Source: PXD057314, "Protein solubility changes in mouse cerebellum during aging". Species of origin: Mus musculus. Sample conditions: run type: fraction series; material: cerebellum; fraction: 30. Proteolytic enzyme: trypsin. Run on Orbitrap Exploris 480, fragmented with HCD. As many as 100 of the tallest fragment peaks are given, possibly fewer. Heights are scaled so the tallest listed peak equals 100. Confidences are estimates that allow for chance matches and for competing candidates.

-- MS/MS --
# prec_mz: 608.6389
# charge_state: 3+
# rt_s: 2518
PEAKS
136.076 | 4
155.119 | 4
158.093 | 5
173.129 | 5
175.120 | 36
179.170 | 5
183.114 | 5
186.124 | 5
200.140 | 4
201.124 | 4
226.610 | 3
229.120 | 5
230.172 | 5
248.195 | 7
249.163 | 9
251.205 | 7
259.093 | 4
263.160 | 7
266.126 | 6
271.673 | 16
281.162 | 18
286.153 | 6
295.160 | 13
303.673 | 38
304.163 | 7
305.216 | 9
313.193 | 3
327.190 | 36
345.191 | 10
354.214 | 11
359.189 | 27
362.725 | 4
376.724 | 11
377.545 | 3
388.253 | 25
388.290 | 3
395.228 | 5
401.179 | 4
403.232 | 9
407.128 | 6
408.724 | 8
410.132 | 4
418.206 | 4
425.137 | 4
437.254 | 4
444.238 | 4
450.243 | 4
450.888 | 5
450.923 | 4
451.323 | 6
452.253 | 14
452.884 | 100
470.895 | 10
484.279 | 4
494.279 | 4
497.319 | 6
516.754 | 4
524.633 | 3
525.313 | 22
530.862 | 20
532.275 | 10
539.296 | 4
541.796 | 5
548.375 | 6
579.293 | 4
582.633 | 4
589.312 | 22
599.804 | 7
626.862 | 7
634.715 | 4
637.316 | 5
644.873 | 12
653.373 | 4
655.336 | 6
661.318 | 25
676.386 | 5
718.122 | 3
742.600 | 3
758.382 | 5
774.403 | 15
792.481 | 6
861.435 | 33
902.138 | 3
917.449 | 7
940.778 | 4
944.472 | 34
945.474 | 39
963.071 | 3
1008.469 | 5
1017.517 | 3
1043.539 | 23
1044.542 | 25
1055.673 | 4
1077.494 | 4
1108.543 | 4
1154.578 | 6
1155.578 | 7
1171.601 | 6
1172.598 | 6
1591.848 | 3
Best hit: [TMTpro]-M[Oxidation]HQVM[Oxidation]SIEEVER [0.99]
Calculated monoisotopic mass: 1822.8878 Da
Precursor error: +3.9 ppm
Share of listed intensity explained: 41%
Backbone bonds with an ion: 11 of 11
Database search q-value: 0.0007
Organism: Mus musculus
Fragment matches: 158.093 is y1-NH3, 175.120 is y1, 286.153 is y2-H2O, 295.160 is b2^2, 304.163 is y2, 305.216 is tag ion, 359.189 is b3^2, 403.232 is y3, 408.724 is b4^2, 452.253 is b1, 516.754 is b6-H2O^2, 525.313 is b2-CH4SO, 532.275 is y4, 589.312 is b2, 653.373 is b3-CH4SO, 661.318 is y5, 774.403 is y6, 861.435 is y7, 944.472 is y8-CH4SO, 945.474 is y8-CH4SO 13C, 1008.469 is y8, 1043.539 is y9-CH4SO, 1044.542 is y9-CH4SO 13C, 1171.601 is y10-CH4SO, 1172.598 is y10-CH4SO 13C